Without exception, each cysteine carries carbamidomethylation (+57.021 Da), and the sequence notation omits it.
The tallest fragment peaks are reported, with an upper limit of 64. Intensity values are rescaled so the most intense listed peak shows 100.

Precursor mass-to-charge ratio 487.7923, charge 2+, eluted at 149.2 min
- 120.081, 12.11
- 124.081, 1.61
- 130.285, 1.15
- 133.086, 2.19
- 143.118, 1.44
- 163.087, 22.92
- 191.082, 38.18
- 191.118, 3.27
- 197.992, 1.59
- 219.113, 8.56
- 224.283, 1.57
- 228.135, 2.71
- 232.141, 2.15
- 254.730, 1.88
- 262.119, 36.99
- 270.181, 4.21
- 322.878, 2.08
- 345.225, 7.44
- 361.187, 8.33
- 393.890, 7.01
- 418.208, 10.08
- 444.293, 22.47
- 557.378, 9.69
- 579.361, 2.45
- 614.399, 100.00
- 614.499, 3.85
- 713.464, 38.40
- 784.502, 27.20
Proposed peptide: (carb)-FAVGIVIGR
Match probability: 99%
Mods: carbamylation on the N-terminus | Precursor error: -0.9 ppm | Explained intensity: 90% | Backbone bonds with an ion: 7 of 8 | Observed mass: 973.570 Da | Order not shown by the fragments: G8-R9
Identified fragments:
- 120.081, 12.11 "Imm-F"
- 124.081, 1.61 "?"
- 130.285, 1.15 "?"
- 133.086, 2.19 "?"
- 143.118, 1.44 "?"
- 163.087, 22.92 "a1"
- 191.082, 38.18 "b1"
- 191.118, 3.27 "?"
- 197.992, 1.59 "?"
- 219.113, 8.56 "?"
- 224.283, 1.57 "?"
- 228.135, 2.71 "internal AVG"
- 232.141, 2.15 "y2"
- 254.730, 1.88 "?"
- 262.119, 36.99 "b2"
- 270.181, 4.21 "internal VGI"
- 322.878, 2.08 "?"
- 345.225, 7.44 "y3"
- 361.187, 8.33 "b3"
- 393.890, 7.01 "?"
- 418.208, 10.08 "b4"
- 444.293, 22.47 "y4"
- 557.378, 9.69 "y5"
- 579.361, 2.45 "?"
- 614.399, 100.00 "y6"
- 614.499, 3.85 "?"
- 713.464, 38.40 "y7"
- 784.502, 27.20 "y8"

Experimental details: Source organism: Homo sapiens. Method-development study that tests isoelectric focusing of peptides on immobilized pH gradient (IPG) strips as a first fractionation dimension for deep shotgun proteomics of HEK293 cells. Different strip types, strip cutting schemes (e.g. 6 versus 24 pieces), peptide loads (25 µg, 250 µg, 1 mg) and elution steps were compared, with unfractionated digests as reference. Experimental condition: run type: fraction series; strain: HEK293; material: cells; dose: 250 µg peptide; fraction: 05. Digest: trypsin. Fragmentation: HCD.